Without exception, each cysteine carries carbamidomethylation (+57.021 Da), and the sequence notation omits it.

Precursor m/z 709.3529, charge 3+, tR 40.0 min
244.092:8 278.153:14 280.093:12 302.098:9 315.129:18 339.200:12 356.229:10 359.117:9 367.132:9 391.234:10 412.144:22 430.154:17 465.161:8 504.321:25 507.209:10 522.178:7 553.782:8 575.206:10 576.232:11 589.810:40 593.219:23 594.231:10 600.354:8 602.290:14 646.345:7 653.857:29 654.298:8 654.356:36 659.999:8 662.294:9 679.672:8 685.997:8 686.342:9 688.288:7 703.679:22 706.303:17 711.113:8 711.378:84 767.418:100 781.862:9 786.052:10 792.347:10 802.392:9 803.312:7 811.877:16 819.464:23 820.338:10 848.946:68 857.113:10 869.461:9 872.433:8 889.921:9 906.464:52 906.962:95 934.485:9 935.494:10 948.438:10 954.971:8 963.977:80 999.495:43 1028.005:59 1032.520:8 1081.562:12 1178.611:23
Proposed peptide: AGADDYLNKPFDSEVLLMK (prob. 99%)
Modified residues: none
Formula: C95H148N22O31S
Share of listed intensity explained: 77%
Backbone bonds with an ion: 15 of 18
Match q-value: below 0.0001
Interpreted peaks: y(13)++ 767.418; y(15)++ 13C 906.962; y(16)++ 963.977; y(14)++ 848.946; y(18)++ 1028.005; y(15)++ 906.464; y(17)++ 999.495; y(10)++ 589.810; y(11)++ 13C 654.356; y(11)++ 653.857; y(4)+ 504.321; b(6)+ 593.219; y(7)+ 819.464; y(10)+ 1178.611; parent-NH3+++ 703.679; b(5)-H2O+ 412.144; b(4)+ 315.129; b(5)+ 430.154; b(7)+ 706.303; b(15)++ 811.877; y(2)+ 278.153; y(9)+ 1081.562; int(PFDSE) 576.232; int(DDYL) 507.209; b(6)-H2O+ 575.206; y(3)+ 391.234; int(LNK) 356.229; y(8)+ 13C 935.494; a(8)+ 792.347; b(8)+ 820.338; b(9)+ 948.438; int(GADD) 359.117; int(ADD) 302.098; y(8)+ 934.485; y(16)-H2O++ 954.971; int(ADDY) 465.161; b(12)++ 654.298; int(GAD) 244.092; b(7)-H2O+ 688.288; b(8)-NH3+ 803.312

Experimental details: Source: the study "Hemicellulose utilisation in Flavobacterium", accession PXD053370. Species of origin: Flavobacterium sp. F52. The sample: strain: DSM2064 (UW101); material: whole cells; medium: minimal A medium with glucose. Proteolysis: trypsin. Data acquired on Orbitrap Fusion.